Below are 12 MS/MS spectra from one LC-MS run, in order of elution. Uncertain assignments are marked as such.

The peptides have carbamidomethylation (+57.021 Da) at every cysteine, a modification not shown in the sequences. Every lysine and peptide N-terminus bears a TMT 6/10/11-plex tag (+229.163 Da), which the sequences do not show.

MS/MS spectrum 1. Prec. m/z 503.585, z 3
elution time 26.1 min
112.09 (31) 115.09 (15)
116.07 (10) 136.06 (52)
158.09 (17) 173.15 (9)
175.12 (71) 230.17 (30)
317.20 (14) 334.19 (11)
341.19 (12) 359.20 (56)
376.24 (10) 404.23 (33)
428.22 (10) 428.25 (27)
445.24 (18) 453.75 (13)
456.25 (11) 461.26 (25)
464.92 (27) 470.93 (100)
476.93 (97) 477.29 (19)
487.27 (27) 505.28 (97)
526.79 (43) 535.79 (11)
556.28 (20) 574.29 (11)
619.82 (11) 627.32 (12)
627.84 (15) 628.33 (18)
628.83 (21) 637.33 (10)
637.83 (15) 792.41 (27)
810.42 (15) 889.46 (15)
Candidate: SSTPPRQS[Phospho]PSR
Match probability: 0.98
Runners-up: none
Assignments:
Imm-R-NH3	112.09
y1-NH3	158.09
y1	175.12
whole tag	230.17
b1	317.20
y3-H2O	341.19
y3	359.20
a2	376.24
b2	404.23
y4-H3PO4	428.22
b6^2+	428.25
y8-H3PO4^2+	453.75
precursor-H3PO4^3+	470.93
a3	477.29
b3-H2O	487.27
b3	505.28
b8-H3PO4^2+	526.79
y5-H3PO4	556.28

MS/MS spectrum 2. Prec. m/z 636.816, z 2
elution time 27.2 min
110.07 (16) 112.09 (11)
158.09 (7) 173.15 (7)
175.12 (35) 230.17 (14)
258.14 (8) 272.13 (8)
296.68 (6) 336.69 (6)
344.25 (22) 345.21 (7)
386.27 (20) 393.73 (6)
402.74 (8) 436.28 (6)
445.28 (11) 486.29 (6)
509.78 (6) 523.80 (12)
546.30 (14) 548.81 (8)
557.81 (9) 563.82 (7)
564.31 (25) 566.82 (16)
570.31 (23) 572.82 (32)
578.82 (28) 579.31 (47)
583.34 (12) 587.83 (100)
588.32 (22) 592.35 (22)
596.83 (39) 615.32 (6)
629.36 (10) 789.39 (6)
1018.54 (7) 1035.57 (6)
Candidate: RSSS[Phospho]LGSNR
Match probability: 0.90
Runners-up: none
Assignments:
Imm-R-NH3	112.09
y1-NH3	158.09
y1	175.12
whole tag	230.17
internal LGS	258.14
y2-NH3	272.13
b1	386.27
y5	546.30
precursor-H3PO4^2+	587.83
y6-H3PO4	615.32
b4-H3PO4	629.36
y8-H3PO4	789.39

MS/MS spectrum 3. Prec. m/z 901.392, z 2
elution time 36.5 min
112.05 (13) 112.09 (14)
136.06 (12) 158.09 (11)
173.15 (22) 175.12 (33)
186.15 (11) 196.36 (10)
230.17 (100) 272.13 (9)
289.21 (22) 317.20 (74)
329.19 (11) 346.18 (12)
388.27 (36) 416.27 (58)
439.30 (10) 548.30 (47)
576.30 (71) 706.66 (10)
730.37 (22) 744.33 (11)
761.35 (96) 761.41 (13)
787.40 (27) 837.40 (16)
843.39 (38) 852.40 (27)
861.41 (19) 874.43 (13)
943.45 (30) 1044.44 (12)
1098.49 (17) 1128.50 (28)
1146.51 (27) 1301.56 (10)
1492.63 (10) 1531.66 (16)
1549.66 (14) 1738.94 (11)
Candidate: SVCPGGSS[Phospho]PGSSSGGGR
Match probability: 0.98
Runners-up: none
Assignments:
Imm-R-NH3	112.09
y1-NH3	158.09
y1	175.12
whole tag	230.17
y3-NH3	272.13
a1	289.21
b1	317.20
y4	346.18
a2	388.27
b2	416.27
a3	548.30
b3	576.30
b5	730.37
y9-NH3	744.33
y9	761.35
b6	787.40
precursor-H3PO4^2+	852.40
b7	874.43
b8-H3PO4	943.45
y14-H3PO4	1128.50

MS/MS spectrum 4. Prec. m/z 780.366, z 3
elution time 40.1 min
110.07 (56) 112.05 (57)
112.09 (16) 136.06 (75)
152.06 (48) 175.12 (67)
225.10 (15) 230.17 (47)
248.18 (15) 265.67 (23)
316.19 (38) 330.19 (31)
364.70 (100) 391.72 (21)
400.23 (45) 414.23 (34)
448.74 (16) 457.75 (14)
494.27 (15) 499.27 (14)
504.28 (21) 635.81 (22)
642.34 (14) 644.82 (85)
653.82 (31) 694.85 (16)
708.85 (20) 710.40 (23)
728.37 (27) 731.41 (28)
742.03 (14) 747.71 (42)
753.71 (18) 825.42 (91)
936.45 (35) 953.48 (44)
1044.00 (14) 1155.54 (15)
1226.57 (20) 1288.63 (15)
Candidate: SGRES[Phospho]VSTASDQPSHSLER
Match probability: 0.98
Runners-up: none
Assignments:
Imm-H	110.07
Imm-R-NH3	112.09
y1	175.12
internal SH	225.10
whole tag	230.17
b3^2+	265.67
b4^2+	330.19
b5-H3PO4^2+	364.70
b6-H3PO4^2+	414.23
b7-H3PO4^2+	457.75
y4	504.28
b4-NH3	642.34
b11-H3PO4^2+	644.82
b12-H3PO4^2+	708.85
y6	728.37
precursor-H3PO4^3+	747.71
y7	825.42
y8-NH3	936.45
y8	953.48
y10	1155.54
y11	1226.57
b11-H3PO4	1288.63

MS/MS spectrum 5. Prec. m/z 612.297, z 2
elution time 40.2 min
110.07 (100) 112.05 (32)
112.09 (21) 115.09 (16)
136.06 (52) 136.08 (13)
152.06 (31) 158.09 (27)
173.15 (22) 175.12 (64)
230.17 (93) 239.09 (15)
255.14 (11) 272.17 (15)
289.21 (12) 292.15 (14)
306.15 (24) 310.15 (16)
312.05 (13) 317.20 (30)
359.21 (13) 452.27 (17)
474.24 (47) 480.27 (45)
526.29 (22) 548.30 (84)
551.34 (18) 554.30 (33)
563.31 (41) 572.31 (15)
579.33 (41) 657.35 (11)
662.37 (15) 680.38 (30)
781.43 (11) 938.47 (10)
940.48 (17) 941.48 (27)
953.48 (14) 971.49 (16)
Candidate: SYVTTST[Phospho]R
Match probability: 0.55
Runners-up: SYVTTS[Phospho]TR (0.40)
Assignments under the best match:
Imm-R-NH3	112.09
Imm-Y	136.08
y1-NH3	158.09
y1	175.12
whole tag	230.17
a1	289.21
b1	317.20
a2	452.27
b2	480.27
a3	551.34
precursor-H3PO4^2+	563.31
b3	579.33
b4-H2O	662.37
b4	680.38
b5	781.43

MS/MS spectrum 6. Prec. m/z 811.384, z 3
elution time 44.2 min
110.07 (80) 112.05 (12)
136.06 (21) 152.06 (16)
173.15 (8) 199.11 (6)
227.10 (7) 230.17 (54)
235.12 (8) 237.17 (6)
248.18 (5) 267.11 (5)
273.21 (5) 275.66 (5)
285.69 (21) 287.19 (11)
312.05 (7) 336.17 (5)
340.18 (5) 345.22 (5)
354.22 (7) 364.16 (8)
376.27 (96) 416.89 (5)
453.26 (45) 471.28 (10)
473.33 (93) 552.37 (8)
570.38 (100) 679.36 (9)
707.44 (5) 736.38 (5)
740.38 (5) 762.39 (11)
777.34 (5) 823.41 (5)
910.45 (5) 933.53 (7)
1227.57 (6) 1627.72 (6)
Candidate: GPS[Phospho]PEGSSSTESSPEHPPK
Match probability: 0.99
Runners-up: none
Assignments:
Imm-H	110.07
internal PE-CO	199.11
internal PE	227.10
whole tag	230.17
internal HP	235.12
y2^2+	237.17
internal EH	267.11
y3^2+	285.69
b1	287.19
y4^2+	354.22
internal PEH	364.16
y1	376.27
b3-H3PO4	453.26
y2	473.33
y3-H2O	552.37
y3	570.38
b5-H3PO4	679.36
y4	707.44
b6-H3PO4	736.38
b5	777.34
b7-H3PO4	823.41
b8-H3PO4	910.45
y6	933.53
b11-H3PO4	1227.57
b15-H3PO4	1627.72

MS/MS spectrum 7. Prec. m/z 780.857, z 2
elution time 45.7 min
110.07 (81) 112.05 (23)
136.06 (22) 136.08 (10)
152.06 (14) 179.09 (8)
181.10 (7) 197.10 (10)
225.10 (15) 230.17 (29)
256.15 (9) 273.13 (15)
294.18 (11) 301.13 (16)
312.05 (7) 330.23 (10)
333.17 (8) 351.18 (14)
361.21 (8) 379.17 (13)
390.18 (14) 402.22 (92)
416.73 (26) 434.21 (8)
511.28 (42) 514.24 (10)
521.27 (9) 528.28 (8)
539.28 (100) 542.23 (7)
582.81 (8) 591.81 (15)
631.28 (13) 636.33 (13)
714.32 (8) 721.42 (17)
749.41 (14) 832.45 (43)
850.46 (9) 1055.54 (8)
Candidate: GDHPLT[Phospho]PGSHYA
Match probability: 0.98
Runners-up: none
Assignments:
Imm-H	110.07
Imm-Y	136.08
internal SH-CO	197.10
internal SH	225.10
whole tag	230.17
internal HY-CO	273.13
internal HY	301.13
internal PGSH	379.17
y3	390.18
b2	402.22
b6-H3PO4^2+	416.73
a3	511.28
b7^2+	514.24
b3-H2O	521.27
b3	539.28
internal PGSHY	542.23
y6	631.28
b4	636.33
y7-H3PO4	714.32
a5	721.42
b5	749.41
b6-H3PO4	832.45

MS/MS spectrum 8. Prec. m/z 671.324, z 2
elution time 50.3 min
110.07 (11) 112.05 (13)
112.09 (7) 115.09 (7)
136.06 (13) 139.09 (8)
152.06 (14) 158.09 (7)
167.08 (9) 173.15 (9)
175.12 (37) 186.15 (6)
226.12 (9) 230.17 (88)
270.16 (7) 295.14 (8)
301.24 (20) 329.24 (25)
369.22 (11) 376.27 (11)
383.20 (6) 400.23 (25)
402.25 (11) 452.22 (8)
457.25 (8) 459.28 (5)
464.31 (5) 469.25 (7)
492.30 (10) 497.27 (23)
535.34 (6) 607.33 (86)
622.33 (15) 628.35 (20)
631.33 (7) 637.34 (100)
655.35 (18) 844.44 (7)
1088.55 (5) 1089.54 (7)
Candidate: VYDPAS[Phospho]PQR
Match probability: 0.99
Runners-up: none
Assignments:
Imm-R-NH3	112.09
y1-NH3	158.09
y1	175.12
internal PQ	226.12
whole tag	230.17
a1	301.24
b1	329.24
y3-NH3	383.20
y3	400.23
a2	464.31
y4-H3PO4	469.25
b2	492.30
b3	607.33
precursor-H3PO4^2+	622.33
y6-H3PO4	637.34
b6-H3PO4	844.44

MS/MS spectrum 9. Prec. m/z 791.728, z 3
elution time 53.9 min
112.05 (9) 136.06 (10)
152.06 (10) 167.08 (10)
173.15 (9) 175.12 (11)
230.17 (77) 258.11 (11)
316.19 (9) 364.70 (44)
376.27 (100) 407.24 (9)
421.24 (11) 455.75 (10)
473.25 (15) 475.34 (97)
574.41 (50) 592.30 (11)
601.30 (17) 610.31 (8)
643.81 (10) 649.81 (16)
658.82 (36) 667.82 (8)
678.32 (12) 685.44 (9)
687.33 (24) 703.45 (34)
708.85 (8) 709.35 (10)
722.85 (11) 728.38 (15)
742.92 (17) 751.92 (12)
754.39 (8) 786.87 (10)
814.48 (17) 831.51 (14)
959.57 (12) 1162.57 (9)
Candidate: ERGSS[Phospho]LSGTDDGAQEVVK
Match probability: 0.75
Runners-up: ERGS[Phospho]SLSGTDDGAQEVVK (0.25)
Assignments under the best match:
whole tag	230.17
internal QE	258.11
b5-H3PO4^2+	364.70
y1	376.27
b6-H3PO4^2+	421.24
y2	475.34
y3	574.41
b10-H3PO4^2+	601.30
b11-H3PO4^2+	658.82
y4-H2O	685.44
b12-H3PO4^2+	687.33
y4	703.45
y12-NH3^2+	709.35
b13-H3PO4^2+	722.85
b5-H3PO4	728.38
b14-H3PO4^2+	786.87
y5-NH3	814.48
y5	831.51
y7	959.57

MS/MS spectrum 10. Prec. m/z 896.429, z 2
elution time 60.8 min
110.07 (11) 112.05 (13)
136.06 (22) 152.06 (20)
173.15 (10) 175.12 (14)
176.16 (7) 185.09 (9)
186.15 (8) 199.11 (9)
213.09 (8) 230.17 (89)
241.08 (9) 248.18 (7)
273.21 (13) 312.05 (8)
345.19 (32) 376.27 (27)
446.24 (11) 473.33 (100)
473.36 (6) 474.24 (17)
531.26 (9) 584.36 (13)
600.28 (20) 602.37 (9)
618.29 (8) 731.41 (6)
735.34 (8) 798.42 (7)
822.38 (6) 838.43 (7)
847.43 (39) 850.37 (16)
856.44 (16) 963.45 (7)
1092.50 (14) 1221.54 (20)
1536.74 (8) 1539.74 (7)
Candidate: DEGSYS[Phospho]LEEPK
Match probability: 0.95
Runners-up: DEGS[Phospho]YSLEEPK (0.05)
Assignments under the best match:
whole tag	230.17
b1	345.19
y1	376.27
a2	446.24
y2	473.33
b2	474.24
b3	531.26
y3-H2O	584.36
b4-H2O	600.28
y3	602.37
b4	618.29
y4	731.41
precursor-H3PO4^2+	847.43
b6-H3PO4	850.37
b7-H3PO4	963.45
b8-H3PO4	1092.50
b9-H3PO4	1221.54

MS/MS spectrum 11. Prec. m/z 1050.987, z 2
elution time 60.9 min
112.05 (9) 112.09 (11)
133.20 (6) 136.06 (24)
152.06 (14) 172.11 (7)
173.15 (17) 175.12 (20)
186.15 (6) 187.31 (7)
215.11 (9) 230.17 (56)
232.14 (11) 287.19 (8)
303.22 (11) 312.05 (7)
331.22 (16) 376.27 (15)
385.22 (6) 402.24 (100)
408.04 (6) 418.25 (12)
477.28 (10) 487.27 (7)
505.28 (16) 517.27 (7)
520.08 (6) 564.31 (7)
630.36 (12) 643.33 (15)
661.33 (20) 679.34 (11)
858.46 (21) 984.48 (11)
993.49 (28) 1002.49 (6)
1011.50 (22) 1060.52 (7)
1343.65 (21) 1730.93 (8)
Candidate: TSSSS[Phospho]PANSDVEIDGIGR
Match probability: 0.50
Runners-up: TSSS[Phospho]SPANSDVEIDGIGR (0.30); TSSSSPANS[Phospho]DVEIDGIGR (0.15)
Assignments under the best match:
Imm-R-NH3	112.09
y1	175.12
y2-NH3	215.11
whole tag	230.17
y2	232.14
a1	303.22
b1	331.22
y4-NH3	385.22
y4	402.24
b2	418.25
a3	477.28
b3-H2O	487.27
b3	505.28
y5	517.27
y6	630.36
b5-H3PO4	661.33
y8	858.46
y10	1060.52

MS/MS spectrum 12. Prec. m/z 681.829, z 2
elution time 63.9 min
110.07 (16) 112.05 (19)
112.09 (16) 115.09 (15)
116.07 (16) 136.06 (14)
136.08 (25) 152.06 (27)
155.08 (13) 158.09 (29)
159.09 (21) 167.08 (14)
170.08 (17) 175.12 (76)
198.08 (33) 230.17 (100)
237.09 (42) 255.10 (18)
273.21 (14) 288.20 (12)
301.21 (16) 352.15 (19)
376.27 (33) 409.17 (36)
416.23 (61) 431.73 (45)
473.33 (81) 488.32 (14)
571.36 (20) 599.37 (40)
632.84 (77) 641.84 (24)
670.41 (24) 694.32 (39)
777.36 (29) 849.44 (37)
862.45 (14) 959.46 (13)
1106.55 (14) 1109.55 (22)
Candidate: ADYDT[Phospho]LSLR
Match probability: 0.95
Runners-up: none
Assignments:
Imm-R-NH3	112.09
Imm-Y	136.08
y1-NH3	158.09
y1	175.12
whole tag	230.17
a1	273.21
y2	288.20
b1	301.21
b2	416.23
y4	488.32
y5-H3PO4	571.36
precursor-H3PO4^2+	632.84
b4	694.32
b5-H3PO4	777.36
y7-H3PO4	849.44

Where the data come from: The sample under study is from Homo sapiens. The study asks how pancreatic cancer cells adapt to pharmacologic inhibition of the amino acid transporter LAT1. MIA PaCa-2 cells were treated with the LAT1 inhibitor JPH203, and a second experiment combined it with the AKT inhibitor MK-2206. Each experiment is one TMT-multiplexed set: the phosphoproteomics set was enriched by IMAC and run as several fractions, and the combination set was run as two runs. Proteolysis was carried out with trypsin. Recorded on Q Exactive.